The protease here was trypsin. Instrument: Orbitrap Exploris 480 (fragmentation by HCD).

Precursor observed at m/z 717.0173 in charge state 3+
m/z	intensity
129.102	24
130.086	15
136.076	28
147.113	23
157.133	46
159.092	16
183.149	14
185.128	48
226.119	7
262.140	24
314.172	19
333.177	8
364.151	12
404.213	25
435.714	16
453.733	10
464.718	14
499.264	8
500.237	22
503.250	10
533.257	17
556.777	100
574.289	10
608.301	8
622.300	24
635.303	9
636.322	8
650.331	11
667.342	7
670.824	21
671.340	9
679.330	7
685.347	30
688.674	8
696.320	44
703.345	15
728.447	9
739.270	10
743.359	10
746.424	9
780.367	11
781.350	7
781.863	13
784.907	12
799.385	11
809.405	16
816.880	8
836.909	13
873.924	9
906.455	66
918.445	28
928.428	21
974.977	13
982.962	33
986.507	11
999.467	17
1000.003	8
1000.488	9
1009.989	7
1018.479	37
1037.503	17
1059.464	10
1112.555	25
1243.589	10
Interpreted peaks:
ion	m/z
y1 +K	147.113
y2 +D	262.140
y3 +A	333.177
y4 +A	404.213
y5 +E	533.257
y6 +Y	696.320
y7 +I	809.405
y8 +P	906.455
y8++	453.733
y9 +M	1037.503
y13++	780.367
y14++ +I	836.909
y15++ +Y	918.445
y16++ +E	982.962
y17++ +A	1018.479
b2 +LA	185.128
b3 +E	314.172
b6 +YIR	746.424
b8++ +HN	499.264
b9 +D	1112.555
b9++	556.777
b10 +M	1243.589
b10++	622.300
b11++ +P	670.824
y1-H2O	129.102
y1-NH3	130.086
a2	157.133
internal AEY	364.151
internal PIYE	503.250
internal PIYEA	574.289
imm Y	136.076
Sequence: LAEYIRHNDMPIYEAADK
Match confidence: very high
Not ruled out: none found
Modified residues: none
Error: -0.4 ppm
Matched intensity: 67%
Bonds covered: 16 of 17
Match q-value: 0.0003
Order not shown by the fragments: H7-N8